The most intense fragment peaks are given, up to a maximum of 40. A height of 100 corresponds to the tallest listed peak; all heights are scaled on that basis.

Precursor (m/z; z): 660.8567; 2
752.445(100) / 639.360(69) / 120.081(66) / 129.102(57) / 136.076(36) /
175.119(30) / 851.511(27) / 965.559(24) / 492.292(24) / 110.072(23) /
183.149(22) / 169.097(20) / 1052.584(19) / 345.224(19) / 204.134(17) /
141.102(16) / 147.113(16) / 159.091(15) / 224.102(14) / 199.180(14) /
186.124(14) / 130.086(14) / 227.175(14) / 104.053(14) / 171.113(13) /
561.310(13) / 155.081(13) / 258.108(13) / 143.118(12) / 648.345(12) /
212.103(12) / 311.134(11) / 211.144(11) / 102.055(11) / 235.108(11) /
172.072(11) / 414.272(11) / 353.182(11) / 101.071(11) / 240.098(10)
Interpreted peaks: 175.119: y1, 345.224: y3, 492.292: y4, 639.360: y5, 752.445: y6, 851.511: y7, 965.559: y8, 1052.584: y9, 172.072: b2, 143.118: internal GL-CO, 155.081: internal GP, 171.113: internal GL, 120.081: imm(F)
Candidate peptides:
1. NGPSNVLFFGLR 99%
Chemical formula: C61H93N17O16 | Precursor error: +0.2 ppm | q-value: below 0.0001 | Organism: Dicentrarchus labrax

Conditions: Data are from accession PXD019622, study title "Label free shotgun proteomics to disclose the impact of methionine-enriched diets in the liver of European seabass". Sample organism: Dicentrarchus labrax. Sample conditions: material: liver; time: 85 days of feeding. Digestion protease: trypsin. Instrument for these spectra: Q Exactive.